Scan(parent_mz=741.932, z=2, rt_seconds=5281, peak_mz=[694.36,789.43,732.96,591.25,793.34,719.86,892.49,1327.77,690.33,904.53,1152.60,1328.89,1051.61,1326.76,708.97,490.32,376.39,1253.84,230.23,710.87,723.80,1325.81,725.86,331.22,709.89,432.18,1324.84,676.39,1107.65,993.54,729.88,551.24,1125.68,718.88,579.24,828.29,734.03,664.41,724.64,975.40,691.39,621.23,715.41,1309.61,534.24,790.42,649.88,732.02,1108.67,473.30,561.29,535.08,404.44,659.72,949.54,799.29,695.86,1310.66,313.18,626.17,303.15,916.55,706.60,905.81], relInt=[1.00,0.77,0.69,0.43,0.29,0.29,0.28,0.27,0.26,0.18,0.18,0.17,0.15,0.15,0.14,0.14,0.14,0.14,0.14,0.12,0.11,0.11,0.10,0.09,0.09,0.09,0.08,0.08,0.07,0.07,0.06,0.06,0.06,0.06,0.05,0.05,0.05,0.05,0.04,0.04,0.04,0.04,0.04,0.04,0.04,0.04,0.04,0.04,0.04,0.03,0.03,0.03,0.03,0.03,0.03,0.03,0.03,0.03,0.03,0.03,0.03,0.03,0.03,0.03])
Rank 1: (+229.16)-TTFDVVTNK(+229.16)
P(correct): 99%
PTMs: a TMT 6/10/11-plex tag on the N-terminus and a TMT 6/10/11-plex tag on K9; Theoretical neutral mass: 1481.8495 Da; Bonds covered: 8 of 8; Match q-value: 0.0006; Source protein: Ankyrin repeat protein (PAPYR_1403, A0ABQ8UXB8); Protein's organism: Paratrimastix pyriformis; Neutral mass: 1481.849 Da; Order not shown by the fragments: none
Peak assignments:
mz,ion
303.15,a1+
331.22,b1+
376.39,y1+
432.18,b2+
473.30,y2-NH3+
490.32,y2+
551.24,a3+
561.29,b3-H2O+
579.24,b3+
591.25,y3+
676.39,b4-H2O+
690.33,y4+
691.39,y4+ M+1
694.36,b4+
732.96,precursor-H2O++
789.43,y5+
790.42,y5+ M+1
793.34,b5+
892.49,b6+
904.53,y6+
993.54,b7+
1051.61,y7+
1107.65,b8+
1108.67,b8+ M+1
1152.60,y8+

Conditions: Material from Paratrimastix pyriformis was analysed. Experimental condition: material: cells; tmt channels: differential centrifugation subcellular fractions (LOPIT). The sample was digested using trypsin. Tandem mass spectra were obtained on Orbitrap Fusion by means of CID fragmentation. Fragment m/z values are accurate only to about 0.5.